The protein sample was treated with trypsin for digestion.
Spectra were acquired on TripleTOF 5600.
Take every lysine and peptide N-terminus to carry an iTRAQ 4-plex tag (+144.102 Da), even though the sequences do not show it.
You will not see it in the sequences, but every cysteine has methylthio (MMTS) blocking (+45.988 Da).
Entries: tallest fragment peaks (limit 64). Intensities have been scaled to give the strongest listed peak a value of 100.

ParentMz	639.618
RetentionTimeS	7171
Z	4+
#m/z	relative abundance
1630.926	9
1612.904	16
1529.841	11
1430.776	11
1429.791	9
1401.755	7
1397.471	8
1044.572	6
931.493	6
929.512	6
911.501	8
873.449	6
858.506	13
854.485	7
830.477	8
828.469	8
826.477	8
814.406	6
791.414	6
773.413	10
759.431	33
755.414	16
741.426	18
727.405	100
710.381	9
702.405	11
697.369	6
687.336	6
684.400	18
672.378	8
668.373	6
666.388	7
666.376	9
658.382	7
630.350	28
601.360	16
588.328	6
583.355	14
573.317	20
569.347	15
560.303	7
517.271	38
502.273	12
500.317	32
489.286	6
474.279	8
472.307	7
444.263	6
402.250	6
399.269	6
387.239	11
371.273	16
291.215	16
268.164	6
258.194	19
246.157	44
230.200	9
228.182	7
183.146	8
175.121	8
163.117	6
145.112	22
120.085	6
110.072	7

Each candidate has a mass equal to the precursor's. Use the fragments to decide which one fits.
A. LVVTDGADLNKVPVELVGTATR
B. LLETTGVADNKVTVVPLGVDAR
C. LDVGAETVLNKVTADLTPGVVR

B, LLETTGVADNKVTVVPLGVDAR. Number of matched b and y ions: 2 for A, 15 for B and 3 for C.

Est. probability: 99%
Annotated peaks: 175.121 -> y1+, 246.157 -> y2+, 517.271 -> y5+, 630.350 -> y6+, 727.405 -> y7+, 826.477 -> y8+, 258.194 -> b1+, 371.273 -> b2+, 500.317 -> b3+, 601.360 -> b4+, 702.405 -> b5+, 759.431 -> b6+, 858.506 -> b7+, 1044.572 -> b9+, 1630.926 -> b13+, 710.381 -> y7-NH3+, 583.355 -> b4-H2O+, 684.400 -> b5-H2O+, 741.426 -> b6-H2O+, 1612.904 -> b13-H2O+, 230.200 -> a1+, 268.164 -> internal PLG, 502.273 -> internal DNK